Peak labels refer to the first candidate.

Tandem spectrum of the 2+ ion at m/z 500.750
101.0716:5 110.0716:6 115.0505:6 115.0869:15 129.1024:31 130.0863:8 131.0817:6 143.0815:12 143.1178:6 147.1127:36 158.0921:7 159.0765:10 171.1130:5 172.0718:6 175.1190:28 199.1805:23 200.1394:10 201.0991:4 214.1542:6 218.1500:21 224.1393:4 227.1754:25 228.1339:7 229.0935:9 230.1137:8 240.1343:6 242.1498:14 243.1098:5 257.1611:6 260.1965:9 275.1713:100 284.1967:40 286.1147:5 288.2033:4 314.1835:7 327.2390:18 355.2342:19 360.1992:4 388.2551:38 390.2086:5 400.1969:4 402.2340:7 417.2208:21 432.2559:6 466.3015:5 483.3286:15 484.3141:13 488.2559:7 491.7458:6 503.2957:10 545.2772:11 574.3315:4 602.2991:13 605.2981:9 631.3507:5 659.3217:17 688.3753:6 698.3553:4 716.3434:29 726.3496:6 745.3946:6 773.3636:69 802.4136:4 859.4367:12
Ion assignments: y1 175.1190, y4 360.1992, y5 417.2208, y6 488.2559, y7 545.2772, y8 602.2991, y9 659.3217, y10 716.3434, y11 773.3636, b2 115.0505, b3 228.1339, y1-NH3 158.0921, y5-NH3 400.1969, a3 200.1394, prec-H2O^2 491.7458, GGG internal 172.0718, GGGG internal 229.0935, GGGA internal 243.1098
Putative peptide: GGIGGGGGAGGAGR
Confidence: 99%
PTMs: none
Molecular formula: C38H65N17O15
Matched intensity: 30%
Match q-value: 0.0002
Protein match: Uncharacterized protein (CHLRE_10g460100v5, A0A2K3DBU0)
Position in protein: 1109-1122
Taxon: Chlamydomonas reinhardtii
Observed mass: 999.485 Da
Residues the ladder does not order: G11-G13

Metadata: Sample: Chlamydomonas reinhardtii. Recorded for this sample: strain: 21gr (CC-1690, mt+); genotype: wild type; material: cilia. The digestion used trypsin. The fragmentation method was HCD, and the measurements were made on Q Exactive HF.